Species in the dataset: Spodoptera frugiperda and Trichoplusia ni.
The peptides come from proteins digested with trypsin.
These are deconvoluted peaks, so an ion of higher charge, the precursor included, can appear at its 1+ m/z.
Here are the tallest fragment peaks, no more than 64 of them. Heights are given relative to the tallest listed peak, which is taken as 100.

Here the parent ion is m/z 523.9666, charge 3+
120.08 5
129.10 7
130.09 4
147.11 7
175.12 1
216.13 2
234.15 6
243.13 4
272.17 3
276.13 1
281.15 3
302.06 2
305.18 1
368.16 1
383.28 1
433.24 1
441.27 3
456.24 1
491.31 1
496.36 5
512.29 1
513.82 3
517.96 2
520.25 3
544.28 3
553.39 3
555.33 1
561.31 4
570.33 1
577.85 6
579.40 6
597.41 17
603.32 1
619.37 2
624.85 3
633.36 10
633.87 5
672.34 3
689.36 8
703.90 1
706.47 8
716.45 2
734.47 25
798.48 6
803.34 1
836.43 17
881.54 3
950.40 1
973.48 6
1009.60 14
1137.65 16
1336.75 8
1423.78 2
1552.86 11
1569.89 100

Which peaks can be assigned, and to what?
ion	m/z
imm. F	120.08
y1-H2O	129.10
y1-NH3	130.09
y1	147.11
y2-H2O	216.13
y2	234.15
internal FQ	276.13
y5++	281.15
y3	305.18
b3	383.28
y4	433.24
b7++	441.27
b4	496.36
precursor-H2O+++	517.96
y5	561.31
b5-H2O	579.40
b5	597.41
b10-NH3++	624.85
b10++	633.36
y6-NH3	672.34
y6	689.36
a6	706.47
b6-H2O	716.45
b6	734.47
y7	836.43
b7	881.54
y8	973.48
b8	1009.60
b9	1137.65
b11	1336.75
b12	1423.78
precursor	1569.89

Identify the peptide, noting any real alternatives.
- RLILTHFQQQASK, probability 99%

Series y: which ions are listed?
y1, y2, y3, y4, y5, y6, y7 and y8.